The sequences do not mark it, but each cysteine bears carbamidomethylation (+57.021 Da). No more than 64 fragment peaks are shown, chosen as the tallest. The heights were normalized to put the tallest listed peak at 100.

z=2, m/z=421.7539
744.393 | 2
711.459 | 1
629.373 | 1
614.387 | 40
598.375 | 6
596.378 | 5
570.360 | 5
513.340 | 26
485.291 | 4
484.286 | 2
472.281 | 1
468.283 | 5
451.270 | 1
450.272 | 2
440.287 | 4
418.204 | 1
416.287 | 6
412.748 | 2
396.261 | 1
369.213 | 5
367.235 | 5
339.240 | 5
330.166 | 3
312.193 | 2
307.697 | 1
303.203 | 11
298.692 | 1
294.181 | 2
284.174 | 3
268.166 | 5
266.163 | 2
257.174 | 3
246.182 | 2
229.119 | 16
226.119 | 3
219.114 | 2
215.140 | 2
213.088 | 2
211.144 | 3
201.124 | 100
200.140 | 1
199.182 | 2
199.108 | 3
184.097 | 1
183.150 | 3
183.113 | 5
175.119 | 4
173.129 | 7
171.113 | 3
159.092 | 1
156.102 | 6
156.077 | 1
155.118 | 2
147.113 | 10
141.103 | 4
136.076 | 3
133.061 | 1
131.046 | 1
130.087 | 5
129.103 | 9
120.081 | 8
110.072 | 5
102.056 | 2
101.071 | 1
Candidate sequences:
1. DITPLGVK	99%
Mods: none
Elemental formula: C38H67N9O12
Theoretical neutral mass: 841.4909 Da
Precursor mass error: +2.8 ppm
Explained intensity: 71%
Bonds covered: 6 of 7
Neutral mass: 841.493 Da
Order not fixed by the main ion series: D1-I2
Explained peaks: 147.113 -> y1 | 246.182 -> y2 | 303.203 -> y3 | 416.287 -> y4 | 513.340 -> y5 | 257.174 -> y5++ | 614.387 -> y6 | 307.697 -> y6++ | 229.119 -> b2 | 330.166 -> b3 | 129.103 -> y1-H2O | 130.087 -> y1-NH3 | 596.378 -> y6-H2O | 298.692 -> y6-H2O++ | 201.124 -> a2 | 412.748 -> precursor-H2O++ | 171.113 -> internal LG | 183.150 -> internal PL-CO | 199.108 -> internal TP | 211.144 -> internal PL | 215.140 -> internal IT | 268.166 -> internal PLG | 294.181 -> internal ITP-H2O | 312.193 -> internal ITP | 367.235 -> internal PLGV | 369.213 -> internal TPLG

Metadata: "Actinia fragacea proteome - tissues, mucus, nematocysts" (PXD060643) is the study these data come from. In terms of species, the sample is from Actinia fragacea. Sample details: extract: SDT buffer protein extract, trypsin digest. Peptides were produced with trypsin as the protease. Instrument used: Q Exactive HF. Fragmentation used: HCD.